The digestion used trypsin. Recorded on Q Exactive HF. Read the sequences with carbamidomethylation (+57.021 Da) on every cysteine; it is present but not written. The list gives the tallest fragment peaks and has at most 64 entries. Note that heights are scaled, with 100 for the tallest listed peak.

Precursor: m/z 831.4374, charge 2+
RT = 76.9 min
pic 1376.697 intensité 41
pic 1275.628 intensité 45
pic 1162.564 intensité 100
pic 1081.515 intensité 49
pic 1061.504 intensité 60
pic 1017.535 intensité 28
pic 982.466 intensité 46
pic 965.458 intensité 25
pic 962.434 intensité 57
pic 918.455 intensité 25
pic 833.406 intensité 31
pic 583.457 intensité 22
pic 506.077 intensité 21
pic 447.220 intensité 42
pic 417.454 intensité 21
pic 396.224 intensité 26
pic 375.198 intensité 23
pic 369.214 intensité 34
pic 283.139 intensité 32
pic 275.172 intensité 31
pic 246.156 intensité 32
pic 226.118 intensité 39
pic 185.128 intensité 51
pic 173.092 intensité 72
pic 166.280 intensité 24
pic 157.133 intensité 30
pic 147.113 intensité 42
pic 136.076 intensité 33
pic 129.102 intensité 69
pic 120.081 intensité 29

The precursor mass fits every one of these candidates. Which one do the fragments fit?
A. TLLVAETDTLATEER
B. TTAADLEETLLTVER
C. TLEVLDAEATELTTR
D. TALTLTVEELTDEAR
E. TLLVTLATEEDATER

Candidate D. How many b and y ions match? 0 for A, 0 for B, 1 for C, 9 for D and 0 for E.

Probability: 99%
Annotated peaks:
157.133	int(AL-CO)
173.092	b2
185.128	int(AL)
246.156	y2
369.214	b4-H2O
375.198	y3
833.406	y7
962.434	y8
1061.504	y9
1162.564	y10
1275.628	y11
1376.697	y12